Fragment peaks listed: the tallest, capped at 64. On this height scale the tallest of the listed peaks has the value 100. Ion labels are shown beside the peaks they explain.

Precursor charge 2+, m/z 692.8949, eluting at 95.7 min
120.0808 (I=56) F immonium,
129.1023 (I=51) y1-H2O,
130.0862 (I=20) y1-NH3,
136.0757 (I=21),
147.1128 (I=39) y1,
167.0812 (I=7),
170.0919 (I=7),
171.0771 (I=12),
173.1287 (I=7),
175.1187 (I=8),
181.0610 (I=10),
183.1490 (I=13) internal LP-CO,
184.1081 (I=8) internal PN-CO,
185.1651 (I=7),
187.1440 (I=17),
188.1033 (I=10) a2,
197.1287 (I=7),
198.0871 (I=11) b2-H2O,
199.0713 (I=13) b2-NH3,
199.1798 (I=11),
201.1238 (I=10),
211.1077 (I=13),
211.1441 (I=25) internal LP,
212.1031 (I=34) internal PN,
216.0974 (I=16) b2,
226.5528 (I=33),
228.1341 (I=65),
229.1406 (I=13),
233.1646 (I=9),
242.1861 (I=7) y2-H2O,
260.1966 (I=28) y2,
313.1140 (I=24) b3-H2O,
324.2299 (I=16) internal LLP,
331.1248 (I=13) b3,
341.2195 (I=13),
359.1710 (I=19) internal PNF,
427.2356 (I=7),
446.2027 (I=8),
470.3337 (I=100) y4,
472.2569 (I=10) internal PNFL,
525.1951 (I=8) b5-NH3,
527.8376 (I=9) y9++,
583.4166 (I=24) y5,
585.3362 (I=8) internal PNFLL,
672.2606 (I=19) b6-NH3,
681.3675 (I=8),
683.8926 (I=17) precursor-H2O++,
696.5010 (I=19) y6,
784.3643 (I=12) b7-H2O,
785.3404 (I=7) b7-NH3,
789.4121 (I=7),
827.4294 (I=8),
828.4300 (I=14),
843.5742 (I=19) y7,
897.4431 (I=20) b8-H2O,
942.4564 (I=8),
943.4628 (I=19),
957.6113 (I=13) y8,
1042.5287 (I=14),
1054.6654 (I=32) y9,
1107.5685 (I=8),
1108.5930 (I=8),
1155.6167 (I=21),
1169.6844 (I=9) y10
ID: QSDPNFLLPLLK, 0.99
Modified residues: none
Molecular formula: C65H105N15O18
Precursor error: -0.7 ppm
Intensity explained: 65%
Backbone bonds with an ion: 9 of 11
Protein's organism: Fervidobacterium pennivorans
Residues whose order the peaks leave open: Q1-S2, P9-L10

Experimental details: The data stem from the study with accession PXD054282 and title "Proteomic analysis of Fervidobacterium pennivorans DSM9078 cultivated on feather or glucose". The material is from Fervidobacterium pennivorans DSM 9078. Conditions of this sample: strain: DSM 9078; genome: CP003260. Proteins were proteolysed with trypsin. The peptides were measured on Orbitrap Exploris 480.